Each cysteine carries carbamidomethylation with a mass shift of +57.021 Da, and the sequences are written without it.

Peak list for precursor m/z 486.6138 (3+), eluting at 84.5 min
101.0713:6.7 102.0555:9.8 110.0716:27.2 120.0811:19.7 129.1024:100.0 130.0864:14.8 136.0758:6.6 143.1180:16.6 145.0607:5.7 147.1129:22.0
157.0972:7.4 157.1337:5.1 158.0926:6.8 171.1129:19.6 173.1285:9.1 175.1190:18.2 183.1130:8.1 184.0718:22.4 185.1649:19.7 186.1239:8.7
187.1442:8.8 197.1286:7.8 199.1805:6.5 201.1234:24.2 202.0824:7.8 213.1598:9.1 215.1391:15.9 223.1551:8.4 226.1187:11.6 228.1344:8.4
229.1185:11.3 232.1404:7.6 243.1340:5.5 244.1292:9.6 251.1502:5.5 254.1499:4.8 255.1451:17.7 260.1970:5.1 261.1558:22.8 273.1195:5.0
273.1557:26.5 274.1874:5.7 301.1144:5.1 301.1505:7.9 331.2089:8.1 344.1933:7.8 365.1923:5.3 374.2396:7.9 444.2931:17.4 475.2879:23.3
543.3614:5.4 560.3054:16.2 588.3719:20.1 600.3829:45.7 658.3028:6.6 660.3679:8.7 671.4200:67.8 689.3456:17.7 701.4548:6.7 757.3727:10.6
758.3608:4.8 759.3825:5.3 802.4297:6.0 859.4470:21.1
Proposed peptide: VEGKDEVIITLNK
Certainty: very high, 99%
Modified residues: none; Elemental formula: C64H112N16O22; Share of listed intensity explained: 32%; Cleavages seen: 8 of 12; Protein match: DNA-directed RNA polymerase subunit alpha (rpoA, B6EPU9); Position in protein: 92-104; Precursor neutral mass: 1456.820 Da
Explained peaks: y1 at 147.1129, y2 at 261.1558, y3 at 374.2396, y4 at 475.2879, y5 at 588.3719, y6 at 701.4548, b2 at 229.1185, b6 at 658.3028, b7 at 757.3727, y1-H2O at 129.1024, y1-NH3 at 130.0864, y2-NH3 at 244.1292, a2 at 201.1234, imm(E) at 102.0555

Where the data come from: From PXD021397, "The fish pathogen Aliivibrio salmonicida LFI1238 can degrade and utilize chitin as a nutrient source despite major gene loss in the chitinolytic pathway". Taxonomy: Aliivibrio salmonicida LFI1238. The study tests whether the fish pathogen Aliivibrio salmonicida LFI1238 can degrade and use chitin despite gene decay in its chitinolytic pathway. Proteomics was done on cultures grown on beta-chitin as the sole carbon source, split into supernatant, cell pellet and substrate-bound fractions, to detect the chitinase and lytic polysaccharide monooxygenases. Experimental condition: strain: LFI1238; medium: minimal medium with 1% beta-chitin as sole carbon source; time: mid-exponential phase. Protein digestion was performed with trypsin. The mass spectrometer used was Q Exactive, with HCD as the fragmentation method.